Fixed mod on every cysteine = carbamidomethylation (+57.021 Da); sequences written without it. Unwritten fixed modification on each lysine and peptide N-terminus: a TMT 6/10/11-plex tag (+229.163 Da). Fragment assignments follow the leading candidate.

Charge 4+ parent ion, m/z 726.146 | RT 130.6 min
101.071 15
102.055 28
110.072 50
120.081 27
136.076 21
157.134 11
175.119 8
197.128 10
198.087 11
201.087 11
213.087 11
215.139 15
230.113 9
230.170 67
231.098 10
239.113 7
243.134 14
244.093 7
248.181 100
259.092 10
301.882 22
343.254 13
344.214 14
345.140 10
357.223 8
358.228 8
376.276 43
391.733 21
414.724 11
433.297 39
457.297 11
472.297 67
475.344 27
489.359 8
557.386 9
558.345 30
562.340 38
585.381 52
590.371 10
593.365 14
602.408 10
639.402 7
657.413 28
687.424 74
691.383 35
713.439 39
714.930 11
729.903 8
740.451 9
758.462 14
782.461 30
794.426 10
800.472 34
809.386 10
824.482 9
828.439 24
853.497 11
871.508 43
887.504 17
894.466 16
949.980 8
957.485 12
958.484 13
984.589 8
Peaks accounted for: {"y1": 376.28, "y2": 475.34, "y3": 590.37, "y4": 687.42, "y5": 824.48, "b1": 344.21, "b2": 457.30, "b3": 558.35, "b4": 657.41, "b5": 758.46, "b6": 887.50, "b4-18": 639.40, "b5-18": 740.45, "internal-TQD": 345.14, "Q immonium": 101.07, "E immonium": 102.06, "H immonium": 110.07, "F immonium": 120.08, "cleaved tag": 230.17}
Putative IDs:
* NLTVTETQDAVFSVELTHPDVK: 99%
Modified residues: only the fixed ones
Formula: C123[13C]8H211N29[15N]2O42
Calculated mass: 2900.5537 Da
Share of listed intensity explained: 36%
Bonds covered: 11 of 21
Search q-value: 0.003
Order not fixed by the main ion series: T7-T17

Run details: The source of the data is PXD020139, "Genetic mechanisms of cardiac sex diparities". Species: Mus musculus. Sample conditions: material: heart; mixed conditions: sexes and strains or genotypes in one TMT set; fraction: 3. The sample was digested using trypsin. Mass spectrometer: Q Exactive HF. Fragmentation method: HCD.